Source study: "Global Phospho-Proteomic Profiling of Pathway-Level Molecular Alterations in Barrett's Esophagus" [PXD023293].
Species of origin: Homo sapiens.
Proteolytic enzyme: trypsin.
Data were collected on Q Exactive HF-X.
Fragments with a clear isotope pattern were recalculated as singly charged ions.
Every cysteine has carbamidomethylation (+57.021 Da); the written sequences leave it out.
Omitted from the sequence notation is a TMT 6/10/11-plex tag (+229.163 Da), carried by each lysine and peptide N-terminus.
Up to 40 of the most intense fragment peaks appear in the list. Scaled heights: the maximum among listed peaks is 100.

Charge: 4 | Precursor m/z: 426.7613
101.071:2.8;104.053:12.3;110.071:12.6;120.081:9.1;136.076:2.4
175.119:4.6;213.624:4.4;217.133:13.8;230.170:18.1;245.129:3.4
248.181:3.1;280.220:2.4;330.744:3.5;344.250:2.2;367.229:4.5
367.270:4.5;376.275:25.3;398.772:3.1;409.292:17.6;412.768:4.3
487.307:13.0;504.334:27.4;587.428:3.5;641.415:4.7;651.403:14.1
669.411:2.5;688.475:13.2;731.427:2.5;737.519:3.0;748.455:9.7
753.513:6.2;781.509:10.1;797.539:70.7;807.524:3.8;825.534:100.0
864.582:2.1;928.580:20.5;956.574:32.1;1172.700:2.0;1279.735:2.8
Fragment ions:
  376.275 y1 +K
  504.334 y2 +Q
  651.403 y3 +F
  748.455 y4 +P
  587.428 b1 +K
  688.475 b2 +T
  825.534 b3 +H
  956.574 b4 +M
  487.307 y2-NH3
  731.427 y4-NH3
  807.524 b3-H2O
  797.539 a3
  928.580 a4
  217.133 internal PF-CO
  245.129 internal PF
  101.071 Imm-Q
  104.053 Imm-M
  110.071 Imm-H
  120.081 Imm-F
  230.170 intact tag
Possible peptides:
1) KTHMPFQK | 99%
Molecular formula: C70[13C]12H133N16[15N]3O17S
Species: Homo sapiens
Residues whose order the peaks leave open: none